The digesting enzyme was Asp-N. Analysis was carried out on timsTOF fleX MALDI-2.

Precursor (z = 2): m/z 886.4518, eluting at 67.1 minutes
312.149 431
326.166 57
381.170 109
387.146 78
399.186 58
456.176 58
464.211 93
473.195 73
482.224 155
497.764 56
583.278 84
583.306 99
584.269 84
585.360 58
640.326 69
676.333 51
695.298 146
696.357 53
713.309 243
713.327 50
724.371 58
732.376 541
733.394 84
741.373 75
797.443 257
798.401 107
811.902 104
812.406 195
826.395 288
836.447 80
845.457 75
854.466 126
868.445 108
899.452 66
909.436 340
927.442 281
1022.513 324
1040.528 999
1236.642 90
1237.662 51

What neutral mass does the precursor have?
1770.889 Da, obtained as 2 × (m/z − 1.00728).

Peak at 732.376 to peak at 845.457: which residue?
Gap of 113.081 observed, consistent with residue mass 113.084 for leucine or isoleucine (L/I).

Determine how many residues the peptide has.
Its length is 17 residues.

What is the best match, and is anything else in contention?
{"DAGPDKELTLPVDSTTL": "very high, 99%"}

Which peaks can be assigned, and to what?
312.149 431 unassigned
326.166 57 unassigned
381.170 109 unassigned
387.146 78 unassigned
399.186 58 internal PVDS
456.176 58 b5
464.211 93 unassigned
473.195 73 unassigned
482.224 155 unassigned
497.764 56 unassigned
583.278 84 unassigned
583.306 99 internal PDKEL
584.269 84 b6
585.360 58 unassigned
640.326 69 unassigned
676.333 51 b13^2
695.298 146 b7-H2O
696.357 53 unassigned
713.309 243 b7
713.327 50 unassigned
724.371 58 unassigned
732.376 541 y7
733.394 84 unassigned
741.373 75 unassigned
797.443 257 unassigned
798.401 107 a8
811.902 104 b16-H2O^2
812.406 195 b16-NH3^2
826.395 288 b8
836.447 80 unassigned
845.457 75 y8
854.466 126 unassigned
868.445 108 unassigned
899.452 66 a9
909.436 340 b9-H2O
927.442 281 b9
1022.513 324 b10-H2O
1040.528 999 b10
1236.642 90 b12
1237.662 51 unassigned

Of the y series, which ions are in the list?
y7 and y8.

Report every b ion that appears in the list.
b5, b6, b7, b8, b9, b10, b12 and b13.

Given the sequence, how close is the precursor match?
From the calculated m/z, 886.4516, an error of +0.2 ppm follows.